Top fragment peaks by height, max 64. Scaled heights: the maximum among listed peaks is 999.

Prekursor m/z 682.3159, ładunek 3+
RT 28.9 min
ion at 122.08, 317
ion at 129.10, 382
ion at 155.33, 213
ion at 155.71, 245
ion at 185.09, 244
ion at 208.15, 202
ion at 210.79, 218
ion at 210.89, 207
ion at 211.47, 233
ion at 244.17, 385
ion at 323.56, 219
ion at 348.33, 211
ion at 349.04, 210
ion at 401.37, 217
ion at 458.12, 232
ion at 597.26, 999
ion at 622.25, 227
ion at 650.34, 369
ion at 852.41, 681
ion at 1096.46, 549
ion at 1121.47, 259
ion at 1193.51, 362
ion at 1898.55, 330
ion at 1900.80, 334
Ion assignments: {"650.34": "y6", "1096.46": "y10", "1193.51": "y11 +P", "597.26": "y11^2", "852.41": "b8", "129.10": "y1-18"}
Peptide matches:
1) DKAEHSLAPSEDDAETTTK	60%

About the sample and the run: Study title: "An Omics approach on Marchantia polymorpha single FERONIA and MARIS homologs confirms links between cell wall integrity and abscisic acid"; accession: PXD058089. Sample organism: Marchantia polymorpha. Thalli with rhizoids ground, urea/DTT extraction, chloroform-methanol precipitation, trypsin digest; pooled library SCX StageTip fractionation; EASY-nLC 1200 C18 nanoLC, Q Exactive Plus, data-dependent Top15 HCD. Conditions of this sample: run type: fraction series; material: thallus with rhizoids; pooled conditions: Tak-1, Tak-2, Mpfer-1, Mpmri-1; extract: strong cation exchange fractionation; fraction: SCX fraction 6. Enzymatic digestion was performed using trypsin. Fragmentation by HCD; spectra measured on Q Exactive Plus.